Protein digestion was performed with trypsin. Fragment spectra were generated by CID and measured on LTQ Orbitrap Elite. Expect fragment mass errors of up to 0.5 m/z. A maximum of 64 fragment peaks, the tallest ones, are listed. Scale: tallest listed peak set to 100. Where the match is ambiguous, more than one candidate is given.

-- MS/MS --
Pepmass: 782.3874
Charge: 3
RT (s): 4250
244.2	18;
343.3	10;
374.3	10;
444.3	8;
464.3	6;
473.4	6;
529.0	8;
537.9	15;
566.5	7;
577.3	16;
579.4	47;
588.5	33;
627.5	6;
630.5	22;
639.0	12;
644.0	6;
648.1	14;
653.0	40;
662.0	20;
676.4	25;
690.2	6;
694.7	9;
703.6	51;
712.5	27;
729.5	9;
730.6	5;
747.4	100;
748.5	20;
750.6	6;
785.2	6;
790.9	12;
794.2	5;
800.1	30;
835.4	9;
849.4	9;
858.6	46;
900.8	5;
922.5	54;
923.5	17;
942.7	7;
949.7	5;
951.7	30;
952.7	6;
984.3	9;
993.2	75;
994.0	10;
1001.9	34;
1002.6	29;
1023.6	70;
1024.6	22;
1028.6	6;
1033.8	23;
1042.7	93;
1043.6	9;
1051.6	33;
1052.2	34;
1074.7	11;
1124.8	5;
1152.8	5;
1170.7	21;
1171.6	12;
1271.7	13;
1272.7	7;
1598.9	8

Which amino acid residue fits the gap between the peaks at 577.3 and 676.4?
Peak-to-peak difference 99.1; matches valine (V), residue mass 99.1.

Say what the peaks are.
y2 +PK	244.2
y3 +V	343.3
y4 +T	444.3
y5 +W	630.5
y7 +YE	922.5
y8 +T	1023.6
y9 +F	1170.7
y10 +T	1271.7
y13 +PTE	1598.9
y13++	800.1
y14++ +A	835.4
y20++	1124.8
b6	577.3
b7 +V	676.4
b8 +A	747.4
b8++	374.3
b10++ +PT	473.4
b11 +E	1074.7
b11++	537.9
b12++ +T	588.5
b13++ +F	662.0
b14++ +T	712.5
b15++ +Y	794.2
b16++ +E	858.6
b17++ +W	951.7
b18++ +T	1001.9
b19++ +V	1051.6
y9-H2O	1152.8
y10-H2O++	627.5
y13-H2O++	790.9
b10-H2O++	464.3
b11-H2O++	529.0
b12-H2O++	579.4
b13-H2O++	653.0
b14-H2O++	703.6
b15-H2O++	785.2
b16-H2O++	849.4
b17-H2O++	942.7
b18-H2O++	993.2
b19-H2O++	1042.7
b8 isotope	748.5
y7 isotope	923.5
y8 isotope	1024.6
y9 isotope	1171.6
y10 isotope	1272.7

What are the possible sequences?
PPSASHVAPTETFTYEWTVPK
Certainty: firm